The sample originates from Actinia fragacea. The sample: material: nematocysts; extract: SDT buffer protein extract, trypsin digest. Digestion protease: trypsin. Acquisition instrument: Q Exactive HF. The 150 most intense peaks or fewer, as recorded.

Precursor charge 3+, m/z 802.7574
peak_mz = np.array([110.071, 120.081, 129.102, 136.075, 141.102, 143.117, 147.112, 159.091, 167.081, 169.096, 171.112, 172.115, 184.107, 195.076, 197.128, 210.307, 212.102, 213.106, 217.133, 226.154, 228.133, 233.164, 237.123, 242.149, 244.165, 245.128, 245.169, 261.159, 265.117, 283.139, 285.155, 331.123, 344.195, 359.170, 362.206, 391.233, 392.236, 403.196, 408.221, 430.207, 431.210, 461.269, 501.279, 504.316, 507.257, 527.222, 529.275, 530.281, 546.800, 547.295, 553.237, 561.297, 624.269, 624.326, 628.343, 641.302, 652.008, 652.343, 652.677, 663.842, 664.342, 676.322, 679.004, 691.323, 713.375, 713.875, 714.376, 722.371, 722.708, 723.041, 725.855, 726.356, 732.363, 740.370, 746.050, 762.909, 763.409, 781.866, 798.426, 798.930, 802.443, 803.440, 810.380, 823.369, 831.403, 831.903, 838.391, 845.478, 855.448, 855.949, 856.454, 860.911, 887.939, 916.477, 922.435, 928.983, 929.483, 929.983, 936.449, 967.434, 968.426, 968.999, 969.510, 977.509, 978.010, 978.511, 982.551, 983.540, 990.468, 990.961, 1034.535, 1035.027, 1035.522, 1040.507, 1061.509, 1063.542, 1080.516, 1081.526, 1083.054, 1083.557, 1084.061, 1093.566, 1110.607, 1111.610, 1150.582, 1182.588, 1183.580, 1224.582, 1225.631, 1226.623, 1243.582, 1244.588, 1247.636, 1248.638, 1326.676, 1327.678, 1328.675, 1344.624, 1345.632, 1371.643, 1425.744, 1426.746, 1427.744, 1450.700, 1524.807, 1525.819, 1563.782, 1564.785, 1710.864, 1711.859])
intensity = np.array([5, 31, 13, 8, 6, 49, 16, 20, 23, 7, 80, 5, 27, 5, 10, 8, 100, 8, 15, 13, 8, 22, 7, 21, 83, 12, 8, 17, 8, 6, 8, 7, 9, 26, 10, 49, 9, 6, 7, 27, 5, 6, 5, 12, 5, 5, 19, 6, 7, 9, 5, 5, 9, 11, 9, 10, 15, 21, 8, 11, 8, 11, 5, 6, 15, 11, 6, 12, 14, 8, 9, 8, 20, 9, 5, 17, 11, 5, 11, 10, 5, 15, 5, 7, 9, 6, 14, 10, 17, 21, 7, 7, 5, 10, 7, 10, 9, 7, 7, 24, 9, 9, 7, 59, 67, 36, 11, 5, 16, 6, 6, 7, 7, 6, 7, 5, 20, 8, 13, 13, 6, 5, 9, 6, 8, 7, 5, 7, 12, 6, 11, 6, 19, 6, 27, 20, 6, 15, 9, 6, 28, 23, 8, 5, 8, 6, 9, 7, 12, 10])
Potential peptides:
* GLAPNPFNAVVTDQHNQVIFPK (prob. 99%)
Precursor mass error: +0.5 ppm
Backbone bonds with an ion: 18 of 21
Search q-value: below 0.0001
Protein match: Uncharacterized protein LOC116307667 (LOC116307667, A0A6P8J2L5)
Protein positions: 93-114
Measured neutral mass: 2405.250 Da
Stretches of unproven order: G1-L2, N16-V18
Interpreted peaks: immonium H 110.071, immonium F 120.081, y1-H2O 129.102, int(AP-CO) 141.102, a2 143.117, y1 147.112, int(AP) 169.096, b2 171.112, b2 M+1 172.115, int(PN-CO) 184.107, int(PN) 212.102, int(PN) M+1 213.106, int(PF-CO) 217.133, y2-H2O 226.154, int(QV) 228.133, int(IF-CO) 233.164, b3 242.149, y2 244.165, int(PF) 245.128, y2 M+1 245.169, int(IF) 261.159, int(APN) 283.139, int(NAV) 285.155, int(NPF) 359.170, y3 391.233, y3 M+1 392.236, int(PFNA) 430.207, int(PFNA) M+1 431.210, y4 504.316, int(PFNAV) 529.275, int(PFNAV) M+1 530.281, y9-NH3^2+ 547.295, int(PFNAVV) 628.343, int(PNPFNA) 641.302, y11^2+ 663.842, y11^2+ M+1 664.342, y12^2+ 713.375, y12^2+ M+1 713.875, y12^2+ M+2 714.376, y19^3+ 722.371, y19^3+ M+1 722.708, y19^3+ M+2 723.041, y20^3+ 746.050, y13^2+ 762.909, y13^2+ M+1 763.409, y14^2+ 798.426, y14^2+ M+1 798.930, y7 845.478, y15^2+ 855.448, y15^2+ M+1 855.949, y15^2+ M+2 856.454, y16^2+ 928.983, y16^2+ M+1 929.483, y16^2+ M+2 929.983, y17-NH3^2+ 968.999, y17^2+ 977.509, y17^2+ M+1 978.010, y17^2+ M+2 978.511, y8 982.551, y18^2+ 1034.535, y19^2+ 1083.054, y19^2+ M+1 1083.557, y19^2+ M+2 1084.061, y9-NH3 1093.566, y9 1110.607, y9 M+1 1111.610, y10 1225.631, y11 1326.676, y11 M+1 1327.678, y11 M+2 1328.675, y12 1425.744, y12 M+1 1426.746, y12 M+2 1427.744, y13 1524.807, y13 M+1 1525.819